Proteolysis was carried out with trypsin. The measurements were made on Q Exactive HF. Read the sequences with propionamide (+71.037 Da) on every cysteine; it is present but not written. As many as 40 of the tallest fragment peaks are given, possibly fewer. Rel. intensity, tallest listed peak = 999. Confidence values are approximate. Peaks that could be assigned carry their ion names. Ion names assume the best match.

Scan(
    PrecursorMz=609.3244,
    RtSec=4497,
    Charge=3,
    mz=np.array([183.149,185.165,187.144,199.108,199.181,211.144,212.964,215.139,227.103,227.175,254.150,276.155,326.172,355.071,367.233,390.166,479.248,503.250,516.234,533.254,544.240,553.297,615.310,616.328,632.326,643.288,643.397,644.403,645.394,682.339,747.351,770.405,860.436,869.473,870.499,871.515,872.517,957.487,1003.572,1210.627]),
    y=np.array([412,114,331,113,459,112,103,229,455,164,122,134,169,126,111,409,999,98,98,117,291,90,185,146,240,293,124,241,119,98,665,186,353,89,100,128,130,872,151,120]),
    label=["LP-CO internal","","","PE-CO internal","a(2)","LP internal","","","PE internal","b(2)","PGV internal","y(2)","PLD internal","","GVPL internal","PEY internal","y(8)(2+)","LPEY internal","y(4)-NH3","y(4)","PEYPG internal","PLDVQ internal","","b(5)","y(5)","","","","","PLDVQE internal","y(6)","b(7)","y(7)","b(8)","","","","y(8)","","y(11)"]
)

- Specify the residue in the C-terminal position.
  It is lysine (K).

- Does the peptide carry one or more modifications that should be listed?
  No modifications to list.

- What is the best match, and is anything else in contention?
  LLPEYPGVPLDVQEEK
Estimated confidence: confident, 99%

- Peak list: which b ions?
  b2, b5, b7 and b8.

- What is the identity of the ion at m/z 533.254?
  The annotation at m/z 533.254 is y(4), which stands for the last 4 residues (QEEK), charge 1+.